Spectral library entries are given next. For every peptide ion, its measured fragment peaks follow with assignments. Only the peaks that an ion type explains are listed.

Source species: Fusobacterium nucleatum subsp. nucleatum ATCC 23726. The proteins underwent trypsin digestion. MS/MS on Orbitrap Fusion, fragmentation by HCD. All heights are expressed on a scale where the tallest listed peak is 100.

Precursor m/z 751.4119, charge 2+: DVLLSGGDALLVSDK
129.102   15 = y1-18
130.087   11 = y1-17
147.113   22 = y1
157.134   21 = internal AL-28
185.129   11 = internal AL
185.165   9 = internal VL-28
187.108   64 = a2
199.181   23 = internal LL-28
213.160   8 = internal VL
215.103   100 = b2
227.176   11 = internal LL
262.140   8 = y2
328.188   51 = b3
349.173   33 = y3
448.241   29 = y4
561.326   20 = y5
674.410   8 = y6
745.448   9 = y7
974.517   19 = y10
1061.549   43 = y11
1174.632   12 = y12
Probability correct: 99%

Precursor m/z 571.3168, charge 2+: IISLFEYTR
120.081   11 = F immonium
136.076   15 = Y immonium
173.129   8 = internal IS-28
175.119   12 = y1
199.181   59 = a2
201.124   9 = internal IS
227.176   16 = b2
259.141   5 = y2-17
277.119   8 = internal FE
296.197   10 = b3-18
314.208   5 = b3
348.193   5 = internal SLF
422.204   6 = y3-17
439.231   13 = y3
477.236   4 = internal SLFE
568.274   9 = y4
715.342   27 = y5
828.427   11 = y6
897.448   3 = y7-18
915.458   100 = y7
1028.542   10 = y8
Probability correct: 99%